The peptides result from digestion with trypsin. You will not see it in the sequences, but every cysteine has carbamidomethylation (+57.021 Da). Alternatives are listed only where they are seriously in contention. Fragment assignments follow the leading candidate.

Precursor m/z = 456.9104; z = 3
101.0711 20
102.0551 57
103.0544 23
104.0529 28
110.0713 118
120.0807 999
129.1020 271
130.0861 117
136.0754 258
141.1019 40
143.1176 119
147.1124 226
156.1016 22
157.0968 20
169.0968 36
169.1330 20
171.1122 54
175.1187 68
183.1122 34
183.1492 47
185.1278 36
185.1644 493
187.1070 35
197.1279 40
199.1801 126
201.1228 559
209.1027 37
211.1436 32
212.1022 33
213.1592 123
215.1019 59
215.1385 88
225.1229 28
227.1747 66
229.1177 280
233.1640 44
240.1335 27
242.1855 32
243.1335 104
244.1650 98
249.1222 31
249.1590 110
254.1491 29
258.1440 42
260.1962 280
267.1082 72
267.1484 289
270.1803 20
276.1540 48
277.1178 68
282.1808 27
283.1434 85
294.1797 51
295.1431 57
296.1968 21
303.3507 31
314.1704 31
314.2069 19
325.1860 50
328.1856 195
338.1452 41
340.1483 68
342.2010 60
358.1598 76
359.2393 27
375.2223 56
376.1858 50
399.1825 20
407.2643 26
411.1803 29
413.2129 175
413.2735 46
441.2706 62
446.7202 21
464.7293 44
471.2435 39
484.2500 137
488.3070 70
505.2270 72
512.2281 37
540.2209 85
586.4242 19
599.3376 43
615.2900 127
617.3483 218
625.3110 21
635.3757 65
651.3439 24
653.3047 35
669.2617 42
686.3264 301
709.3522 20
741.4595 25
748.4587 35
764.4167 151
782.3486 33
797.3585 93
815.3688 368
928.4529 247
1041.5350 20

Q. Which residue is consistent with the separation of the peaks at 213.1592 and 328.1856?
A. The gap is 115.0264, which matches aspartate (D), residue mass 115.0269.

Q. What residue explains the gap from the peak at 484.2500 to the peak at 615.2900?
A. The gap equals 131.0400 and corresponds to methionine (M), which has a residue mass of 131.0405.

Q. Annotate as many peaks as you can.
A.
147.11: y1
276.15: y2
413.21: y3
484.25: y4
615.29: y5
686.33: y6
815.37: y7
928.45: y8
464.73: y8^2
1041.54: y9
213.16: b2
328.19: b3
441.27: b4
129.10: y1-18
130.09: y1-17
258.14: y2-18
797.36: y7-18
399.18: y7-18^2
185.16: a2
413.27: a4
314.17: internal-IEA
338.15: internal-AHE
342.20: internal-DII
411.18: internal-AMAH
471.24: internal-DIIE
102.06: immonium E
104.05: immonium M
110.07: immonium H

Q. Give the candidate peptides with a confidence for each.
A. IVDIIEAMAHEK (confidence 99%)

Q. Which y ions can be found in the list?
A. y1, y2, y3, y4, y5, y6, y7, y8 and y9.

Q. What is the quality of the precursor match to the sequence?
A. Error -1.8 ppm vs. calculated m/z 456.9112.

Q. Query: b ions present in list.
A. b2, b3 and b4.